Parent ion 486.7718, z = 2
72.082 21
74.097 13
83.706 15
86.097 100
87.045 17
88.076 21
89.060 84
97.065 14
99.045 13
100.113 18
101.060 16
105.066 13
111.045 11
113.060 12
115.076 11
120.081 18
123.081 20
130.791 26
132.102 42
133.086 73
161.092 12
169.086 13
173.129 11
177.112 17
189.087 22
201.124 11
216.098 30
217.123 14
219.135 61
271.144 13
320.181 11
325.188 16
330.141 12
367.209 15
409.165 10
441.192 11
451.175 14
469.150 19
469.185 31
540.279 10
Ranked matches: {"SQNPILTSL": "99%"}
Modifications: none; Elemental formula: C42H73N11O15; Bond coverage: 6 of 8; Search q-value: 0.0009; Protein's organism: Homo sapiens
Peaks accounted for:
72.082 21 ?
74.097 13 ?
83.706 15 ?
86.097 100 immonium L/I
87.045 17 ?
88.076 21 ?
89.060 84 ?
97.065 14 ?
99.045 13 ?
100.113 18 ?
101.060 16 ?
105.066 13 ?
111.045 11 ?
113.060 12 ?
115.076 11 ?
120.081 18 ?
123.081 20 ?
130.791 26 ?
132.102 42 y1
133.086 73 ?
161.092 12 ?
169.086 13 ?
173.129 11 ?
177.112 17 ?
189.087 22 ?
201.124 11 y2-18
216.098 30 b2
217.123 14 ?
219.135 61 y2
271.144 13 ?
320.181 11 y3
325.188 16 internal NPI
330.141 12 b3
367.209 15 ?
409.165 10 ?
441.192 11 ?
451.175 14 ?
469.150 19 ?
469.185 31 ?
540.279 10 b5

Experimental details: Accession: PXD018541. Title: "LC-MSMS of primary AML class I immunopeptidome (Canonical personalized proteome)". The analysed material came from Homo sapiens. Sample details: material: leukemic blasts; clinical group: acute myeloid leukemia; extract: MHC class I peptides. Protease digestion: not performed. Tandem mass spectra were obtained on Q Exactive HF.